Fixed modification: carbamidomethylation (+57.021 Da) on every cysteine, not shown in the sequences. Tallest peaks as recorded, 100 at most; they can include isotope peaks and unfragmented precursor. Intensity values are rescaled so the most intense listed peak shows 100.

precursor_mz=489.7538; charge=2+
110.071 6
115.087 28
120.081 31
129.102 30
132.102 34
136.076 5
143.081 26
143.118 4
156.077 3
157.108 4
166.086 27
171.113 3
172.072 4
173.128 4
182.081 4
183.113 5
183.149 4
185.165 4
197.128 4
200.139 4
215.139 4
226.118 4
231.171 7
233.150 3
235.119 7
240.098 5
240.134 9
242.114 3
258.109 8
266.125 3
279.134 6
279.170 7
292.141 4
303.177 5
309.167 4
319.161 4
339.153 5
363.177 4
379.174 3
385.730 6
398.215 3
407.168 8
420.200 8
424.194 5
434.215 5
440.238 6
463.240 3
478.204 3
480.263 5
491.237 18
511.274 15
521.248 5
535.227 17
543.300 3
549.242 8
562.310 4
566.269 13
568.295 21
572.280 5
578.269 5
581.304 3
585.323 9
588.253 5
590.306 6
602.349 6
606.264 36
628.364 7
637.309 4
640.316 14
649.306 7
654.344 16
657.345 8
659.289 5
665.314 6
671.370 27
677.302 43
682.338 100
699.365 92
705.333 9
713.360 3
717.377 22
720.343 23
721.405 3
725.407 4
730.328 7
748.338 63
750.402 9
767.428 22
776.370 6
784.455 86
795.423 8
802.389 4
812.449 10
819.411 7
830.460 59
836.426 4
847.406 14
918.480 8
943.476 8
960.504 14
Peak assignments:
132.102: y1 +L
231.171: y2 +V
721.405: y7
836.426: y8 +D
143.081: b2 +AA
258.109: b3 +D
549.242: b6 +GPH
677.302: b7 +Q
339.153: b7++
748.338: b8 +A
847.406: b9 +V
240.098: b3-H2O
659.289: b7-H2O
730.328: b8-H2O
115.087: a2
521.248: a6
649.306: a7
720.343: a8
819.411: a9
292.141: internal GPH
363.177: internal PHQ
407.168: internal DGPH
420.200: internal GPHQ
434.215: internal PHQA
110.071: H immonium
Possible identities:
1) AADGPHQAVL (prob. 99%)
PTMs: none
Chemical formula: C42H67N13O14
Theoretical neutral mass: 977.4930 Da
Error: +0.0 ppm
Bond coverage: 6 of 9
From protein: acylaminoacyl-peptidase (dpf-5, Q9TYX1)
Residues: 320-329
Protein's organism: Caenorhabditis elegans
Neutral mass: 977.493 Da
Cleavage: one end was not made by the enzyme

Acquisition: The biological source of the sample is Caenorhabditis elegans. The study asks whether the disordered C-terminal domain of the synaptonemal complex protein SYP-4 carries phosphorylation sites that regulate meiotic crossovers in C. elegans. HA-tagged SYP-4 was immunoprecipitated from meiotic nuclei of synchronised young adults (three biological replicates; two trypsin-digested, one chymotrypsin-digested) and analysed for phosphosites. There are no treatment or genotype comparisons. Recorded for this sample: strain: syp-4::ha(ie29); gfp::cosa-1(meIs8); genotype: HA-tagged SYP-4, GFP-tagged COSA-1; material: meiotic nuclei from germline; time: young adult (48 hours after L1); medium: peptone-enriched nematode growth medium with E. coli OP50; treatment: bait: anti-HA antibody (SYP-4::HA); extract: anti-HA immunoprecipitation, in-gel digestion. Protease: chymotrypsin.